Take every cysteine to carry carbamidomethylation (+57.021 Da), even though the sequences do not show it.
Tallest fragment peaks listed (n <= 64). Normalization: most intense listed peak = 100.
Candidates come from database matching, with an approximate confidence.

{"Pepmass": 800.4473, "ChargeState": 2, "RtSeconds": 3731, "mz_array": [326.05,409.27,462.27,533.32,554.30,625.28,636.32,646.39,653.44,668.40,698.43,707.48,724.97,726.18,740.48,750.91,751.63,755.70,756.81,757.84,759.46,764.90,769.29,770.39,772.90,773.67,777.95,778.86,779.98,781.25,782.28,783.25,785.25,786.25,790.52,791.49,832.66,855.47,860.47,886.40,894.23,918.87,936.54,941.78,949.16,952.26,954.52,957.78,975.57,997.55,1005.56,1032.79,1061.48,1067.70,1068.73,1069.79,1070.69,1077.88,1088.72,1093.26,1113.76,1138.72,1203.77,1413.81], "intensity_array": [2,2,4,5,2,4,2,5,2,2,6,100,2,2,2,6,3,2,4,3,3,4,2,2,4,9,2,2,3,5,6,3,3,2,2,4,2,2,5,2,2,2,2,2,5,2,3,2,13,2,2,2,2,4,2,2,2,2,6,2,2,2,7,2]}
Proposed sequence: VSPLDIDTIIASVEK - 0.99
Modified residues: none; Chemical formula: C71H122N16O25; Theoretical neutral mass: 1598.8767 Da; Precursor error: +2.1 ppm; Intensity explained: 59%; Bond coverage: 10 of 14; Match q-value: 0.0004; Protein: Pyruvate dehydrogenase E1 component subunit beta (pdhB, P21882); Species: Bacillus subtilis; Specificity: one end was not made by the enzyme
Matched peaks:
m/z 462.27: y4
m/z 533.32: y5
m/z 625.28: b6
m/z 646.39: y6
m/z 707.48: y13++
m/z 750.91: y14++
m/z 759.46: y7
m/z 791.49: parent-H2O++
m/z 860.47: y8
m/z 936.54: b9-H2O
m/z 954.52: b9
m/z 975.57: y9
m/z 1067.70: b10
m/z 1068.73: b10 isotope
m/z 1088.72: y10
m/z 1203.77: y11
m/z 1413.81: y13

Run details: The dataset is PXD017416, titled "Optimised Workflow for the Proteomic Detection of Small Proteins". The sample was sourced from Bacillus subtilis subsp. subtilis str. 168. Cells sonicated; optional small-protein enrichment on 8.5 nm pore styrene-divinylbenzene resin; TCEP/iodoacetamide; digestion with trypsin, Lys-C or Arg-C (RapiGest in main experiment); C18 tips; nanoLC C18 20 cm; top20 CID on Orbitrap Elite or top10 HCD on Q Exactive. Experimental condition: strain: 168 trp+; material: cells (intracellular proteins); extract: Lys-C digest; method: LTQ Orbitrap Elite, CID. Peptides were generated by digestion with trypsin. MS2 fragmentation method: CID. Fragment tolerance: 0.5 m/z.